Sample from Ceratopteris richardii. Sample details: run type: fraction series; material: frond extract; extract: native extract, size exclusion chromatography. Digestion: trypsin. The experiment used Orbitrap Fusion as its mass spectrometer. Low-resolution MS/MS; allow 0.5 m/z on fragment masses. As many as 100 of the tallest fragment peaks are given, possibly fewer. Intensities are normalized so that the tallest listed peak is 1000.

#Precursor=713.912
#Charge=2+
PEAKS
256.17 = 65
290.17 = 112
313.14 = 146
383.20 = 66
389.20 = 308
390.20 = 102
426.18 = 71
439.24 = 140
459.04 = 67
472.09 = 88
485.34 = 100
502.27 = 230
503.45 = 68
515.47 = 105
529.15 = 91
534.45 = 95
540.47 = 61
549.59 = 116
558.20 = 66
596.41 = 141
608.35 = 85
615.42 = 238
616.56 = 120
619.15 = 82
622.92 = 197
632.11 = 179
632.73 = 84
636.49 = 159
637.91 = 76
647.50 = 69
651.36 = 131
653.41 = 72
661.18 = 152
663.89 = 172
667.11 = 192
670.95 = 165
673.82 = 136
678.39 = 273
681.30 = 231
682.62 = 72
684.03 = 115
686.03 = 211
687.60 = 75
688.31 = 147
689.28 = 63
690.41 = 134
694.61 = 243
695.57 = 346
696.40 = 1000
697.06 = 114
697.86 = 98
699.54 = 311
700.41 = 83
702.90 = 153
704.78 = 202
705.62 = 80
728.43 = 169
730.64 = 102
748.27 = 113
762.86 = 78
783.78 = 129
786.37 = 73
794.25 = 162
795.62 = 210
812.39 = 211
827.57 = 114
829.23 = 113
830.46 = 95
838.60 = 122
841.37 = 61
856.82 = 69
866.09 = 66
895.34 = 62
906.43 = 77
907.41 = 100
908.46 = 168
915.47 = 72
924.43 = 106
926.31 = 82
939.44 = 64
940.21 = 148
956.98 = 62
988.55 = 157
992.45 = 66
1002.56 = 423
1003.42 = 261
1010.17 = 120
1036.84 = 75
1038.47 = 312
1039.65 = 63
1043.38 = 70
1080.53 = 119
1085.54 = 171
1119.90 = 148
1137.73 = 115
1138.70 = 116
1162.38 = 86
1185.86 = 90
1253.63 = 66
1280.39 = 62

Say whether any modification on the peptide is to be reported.
No, none.

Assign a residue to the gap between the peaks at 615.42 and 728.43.
Between the peaks lies a gap of 113.01, matching leucine or isoleucine (L/I), for which the residue mass is 113.08.

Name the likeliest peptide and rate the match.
{"ELVDELLLLVDR": "99%"}

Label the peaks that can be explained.
ion	m/z
y2	290.17
y3	389.20
y3 iso1	390.20
b4-18	439.24
y4	502.27
y4 iso1	503.45
a5	558.20
y5	615.42
y5 iso1	616.56
b6-18	681.30
precursor-18^2	704.78
y6	728.43
b7	812.39
y7	841.37
b8-18	907.41
b9	1038.47
b9 iso1	1039.65
y9	1085.54
b10	1137.73